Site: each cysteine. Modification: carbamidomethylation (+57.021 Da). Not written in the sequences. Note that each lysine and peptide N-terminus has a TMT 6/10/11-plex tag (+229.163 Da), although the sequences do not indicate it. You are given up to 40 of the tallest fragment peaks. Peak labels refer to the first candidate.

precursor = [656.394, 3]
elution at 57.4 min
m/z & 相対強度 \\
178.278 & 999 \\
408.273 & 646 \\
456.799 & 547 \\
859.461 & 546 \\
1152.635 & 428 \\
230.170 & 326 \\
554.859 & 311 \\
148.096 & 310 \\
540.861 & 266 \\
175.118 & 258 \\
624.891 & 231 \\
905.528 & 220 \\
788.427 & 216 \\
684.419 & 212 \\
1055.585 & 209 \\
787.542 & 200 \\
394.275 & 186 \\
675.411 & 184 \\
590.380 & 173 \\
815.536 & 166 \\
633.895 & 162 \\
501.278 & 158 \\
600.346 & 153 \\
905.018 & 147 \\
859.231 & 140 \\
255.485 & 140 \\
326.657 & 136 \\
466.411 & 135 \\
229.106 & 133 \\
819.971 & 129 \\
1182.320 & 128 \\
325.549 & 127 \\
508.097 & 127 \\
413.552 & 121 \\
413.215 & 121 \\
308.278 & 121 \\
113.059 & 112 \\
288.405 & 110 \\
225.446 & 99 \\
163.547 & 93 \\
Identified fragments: 175.118: y1 +R, 501.278: y5, 600.346: y6 +V, 788.427: y8 +ST, 859.461: y9 +A, 1055.585: y11 +PV, 1152.635: y12 +P, 819.971: y14++ +KE, 815.536: b3 +VKE, 408.273: b3++, 456.799: b4++ +P, 554.859: b6++ +PV, 590.380: b7++ +A, 633.895: b8++ +S, 684.419: b9++ +T, 413.215: y4-NH3, 624.891: b8-H2O++, 675.411: b9-H2O++, 787.542: a3, 230.170: tag ion
Peptide matches:
* VKEPPVASTVAPASR (0.99)
Formula: C82[13C]8H153N21[15N]2O25; Matched intensity: 58%; Bond coverage: 9 of 14; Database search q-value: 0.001

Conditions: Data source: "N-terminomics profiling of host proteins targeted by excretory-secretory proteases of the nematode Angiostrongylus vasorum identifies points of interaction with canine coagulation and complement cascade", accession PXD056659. Species in the dataset: Canis lupus familiaris and Angiostrongylus vasorum. Conditions of this sample: material: serum; health: healthy; tmt channels: Angiostrongylus vasorum ESP-treated and PBS control, 5 dogs each; extract: post-polymer N-terminal peptides (TAILS). Peptides were produced with trypsin as the protease. Recorded with HCD fragmentation (instrument: Orbitrap Fusion Lumos).